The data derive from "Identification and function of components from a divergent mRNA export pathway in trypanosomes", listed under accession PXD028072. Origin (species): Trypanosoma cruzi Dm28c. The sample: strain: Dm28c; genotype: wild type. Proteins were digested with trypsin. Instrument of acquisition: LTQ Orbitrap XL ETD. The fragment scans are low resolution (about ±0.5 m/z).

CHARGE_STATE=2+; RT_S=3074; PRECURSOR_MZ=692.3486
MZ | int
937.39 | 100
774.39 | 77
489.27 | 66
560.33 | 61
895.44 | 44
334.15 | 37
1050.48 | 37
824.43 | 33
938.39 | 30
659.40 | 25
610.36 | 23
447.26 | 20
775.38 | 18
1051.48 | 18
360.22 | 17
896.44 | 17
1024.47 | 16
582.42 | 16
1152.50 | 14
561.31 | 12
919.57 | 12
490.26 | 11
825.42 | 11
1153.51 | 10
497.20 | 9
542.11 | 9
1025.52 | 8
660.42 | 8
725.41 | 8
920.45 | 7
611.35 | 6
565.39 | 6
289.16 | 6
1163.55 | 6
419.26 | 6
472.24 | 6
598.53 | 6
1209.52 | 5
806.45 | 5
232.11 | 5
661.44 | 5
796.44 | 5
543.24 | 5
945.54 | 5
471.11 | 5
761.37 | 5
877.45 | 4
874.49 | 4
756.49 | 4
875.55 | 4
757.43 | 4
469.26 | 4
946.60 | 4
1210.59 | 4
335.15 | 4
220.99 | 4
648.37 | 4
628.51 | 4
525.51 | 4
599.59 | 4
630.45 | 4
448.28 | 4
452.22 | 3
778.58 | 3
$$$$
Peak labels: 220.99 = b2, 232.11 = y2, 334.15 = b3, 360.22 = y3, 419.26 = a4, 447.26 = b4, 448.28 = b4 13C, 469.26 = y8++, 472.24 = y4-NH3, 489.27 = y4, 490.26 = y4 13C, 560.33 = y5, 561.31 = y5 13C, 582.42 = y10++ or a5, 610.36 = b5, 611.35 = b5 13C, 659.40 = y6, 660.42 = y6 13C, 725.41 = b6, 756.49 = y7-H2O, 774.39 = y7, 775.38 = y7 13C, 796.44 = a7, 806.45 = b7-H2O, 824.43 = b7, 825.42 = b7 13C, 877.45 = b8-H2O, 895.44 = b8, 896.44 = b8 13C, 937.39 = y8, 938.39 = y8 13C, 1024.47 = b9, 1025.52 = b9 13C, 1050.48 = y9, 1051.48 = y9 13C, 1152.50 = b10, 1153.51 = b10 13C, 1163.55 = y10, 1209.52 = b11, 1210.59 = b11 13C
Possible peptides:
1) GYIIYDVAEQGR (99%)
Theoretical neutral mass: 1382.6830 Da; Precursor mass error: -0.3 ppm; Residues the ladder does not order: G1-Y2